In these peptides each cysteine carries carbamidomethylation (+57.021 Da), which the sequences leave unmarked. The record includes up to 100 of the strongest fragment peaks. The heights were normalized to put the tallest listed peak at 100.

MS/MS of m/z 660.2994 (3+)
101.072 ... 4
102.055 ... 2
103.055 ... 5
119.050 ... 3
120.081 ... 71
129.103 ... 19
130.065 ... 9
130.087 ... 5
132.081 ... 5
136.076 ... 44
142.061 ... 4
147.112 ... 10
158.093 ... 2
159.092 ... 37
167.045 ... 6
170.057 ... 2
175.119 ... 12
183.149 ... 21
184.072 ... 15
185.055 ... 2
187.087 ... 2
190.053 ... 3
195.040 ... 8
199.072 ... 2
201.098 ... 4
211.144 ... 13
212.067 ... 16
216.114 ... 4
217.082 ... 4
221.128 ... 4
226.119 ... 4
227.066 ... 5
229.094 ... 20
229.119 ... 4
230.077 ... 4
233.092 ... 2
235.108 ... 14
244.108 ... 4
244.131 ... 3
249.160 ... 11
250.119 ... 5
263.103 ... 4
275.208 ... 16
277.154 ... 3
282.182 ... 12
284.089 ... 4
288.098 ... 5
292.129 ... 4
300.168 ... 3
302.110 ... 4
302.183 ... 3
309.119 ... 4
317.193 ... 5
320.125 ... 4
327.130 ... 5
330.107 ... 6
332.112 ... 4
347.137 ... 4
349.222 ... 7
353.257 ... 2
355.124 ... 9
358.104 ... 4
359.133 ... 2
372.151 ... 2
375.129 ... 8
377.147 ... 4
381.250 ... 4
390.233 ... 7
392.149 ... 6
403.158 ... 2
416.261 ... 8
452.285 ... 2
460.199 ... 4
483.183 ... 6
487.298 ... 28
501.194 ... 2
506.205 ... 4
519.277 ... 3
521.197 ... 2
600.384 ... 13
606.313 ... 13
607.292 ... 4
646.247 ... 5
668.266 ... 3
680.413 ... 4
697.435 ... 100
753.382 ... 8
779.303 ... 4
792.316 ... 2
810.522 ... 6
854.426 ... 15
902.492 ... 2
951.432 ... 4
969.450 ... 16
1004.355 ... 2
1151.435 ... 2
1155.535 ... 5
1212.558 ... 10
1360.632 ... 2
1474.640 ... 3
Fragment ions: 102.055 is E immonium, 120.081 is F immonium, 129.103 is y1-18, 130.087 is y1-17, 136.076 is Y immonium, 147.112 is y1, 159.092 is W immonium, 201.098 is a2, 212.067 is b2-17, 229.094 is b2, 275.208 is y2, 320.125 is int. DFG, 332.112 is int. SED, 359.133 is int. GWD, 375.129 is b3-17, 390.233 is y3, 392.149 is b3, 506.205 is int. DFGW, 519.277 is y4, 606.313 is y5, 753.382 is y6, 854.426 is y7, 951.432 is y8-18, 969.450 is y8, 1155.535 is y9, 1212.558 is y10, 1474.640 is y12
First choice: NNYLDFGWDTFSEDKK (99%)
Theoretical neutral mass: 1977.8745 Da | Error: +1.0 ppm | Backbone bonds with an ion: 13 of 15 | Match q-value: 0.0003 | Precursor neutral mass: 1977.876 Da | Residues whose order the peaks leave open: D5-F6

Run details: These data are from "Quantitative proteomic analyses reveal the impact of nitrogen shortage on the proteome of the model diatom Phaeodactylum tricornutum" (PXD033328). The specimen is from Phaeodactylum tricornutum. Sample details: strain: Pt1 CCMP2561; material: cells; time: 7 days. Enzymatic digestion was performed using trypsin. Tandem mass spectra were obtained on Q Exactive HF by means of HCD fragmentation.